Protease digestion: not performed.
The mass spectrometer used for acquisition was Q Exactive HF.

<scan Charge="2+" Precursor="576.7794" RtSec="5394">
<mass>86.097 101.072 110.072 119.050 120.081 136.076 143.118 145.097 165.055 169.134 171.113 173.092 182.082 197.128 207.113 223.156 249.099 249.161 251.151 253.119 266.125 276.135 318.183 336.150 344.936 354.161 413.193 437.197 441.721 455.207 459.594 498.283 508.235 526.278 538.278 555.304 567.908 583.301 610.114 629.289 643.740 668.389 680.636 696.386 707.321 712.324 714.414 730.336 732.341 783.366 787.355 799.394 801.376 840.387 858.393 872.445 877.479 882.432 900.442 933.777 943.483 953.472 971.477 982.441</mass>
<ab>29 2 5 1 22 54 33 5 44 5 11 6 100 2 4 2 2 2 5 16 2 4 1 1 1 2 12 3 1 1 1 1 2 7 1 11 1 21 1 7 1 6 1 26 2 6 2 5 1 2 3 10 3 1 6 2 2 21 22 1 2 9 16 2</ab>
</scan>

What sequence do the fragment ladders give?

The precursor is at m/z 576.7794, its charge is 2+, and its neutral mass is 1151.544 Da.

Here is the y series, read from the C-terminus and starting from water plus a proton (19.018):
y1 182.082: +163.064 = Y
y2 253.119: +71.037 = A
y? 707.321: +454.202 = residues not identified by this step
y? 982.441: +275.120 = possibly F + Q, or K + M(+15.99)
The gap from the last y ion to the whole peptide (MH+) is 170.11, which corresponds to possibly A + V, or G + L/I

b series, N-terminal end first, starting from the mass of a proton (1.007):
b2 171.113: +170.106 = possibly A + V, or G + L/I
b3 318.183: +147.070 = F
b5 583.301: +265.118 = possibly H + Q
b6 696.386: +113.085 = L/I
b7 799.394: +103.008 = C
b8 900.442: +101.048 = T
b9 971.477: +71.035 = A
Gap between the last b ion and the whole peptide (MH+, less water): 163.06 = Y

Between the cleavages of b 318.183 and y 707.321, by the precursor mass: 128.05 = Q
Between the cleavages of b 583.301 and y 707.321, by the precursor mass: 137.06 = H

Combined: <gap 170.106>FQHLCTAY. These steps give only the mass of each gap. I and L are not distinguished.

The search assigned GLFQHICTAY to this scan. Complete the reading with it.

- GL: calculated 170.106, observed 170.106
The peptide's calculated mass is 1151.543 Da.

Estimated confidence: 0.99
Peak assignments: {"86.097": "imm. L/I", "101.072": "imm. Q", "110.072": "imm. H", "120.081": "imm. F", "136.076": "imm. Y", "143.118": "a2+", "145.097": "int TA-CO", "171.113": "b2+", "173.092": "int TA", "182.082": "y1+", "223.156": "int HI-CO", "251.151": "int HI", "253.119": "y2+", "266.125": "int QH", "276.135": "int FQ", "318.183": "b3+", "354.161": "int HIC", "413.193": "int FQH", "441.721": "b8-H2O++", "455.207": "int HICT", "526.278": "int LFQH", "555.304": "a5+", "583.301": "b5+", "668.389": "a6+", "696.386": "b6+", "707.321": "y6+", "799.394": "b7+", "872.445": "a8+", "882.432": "b8-H2O+", "900.442": "b8+", "943.483": "a9+", "953.472": "b9-H2O+", "971.477": "b9+", "982.441": "y8+"}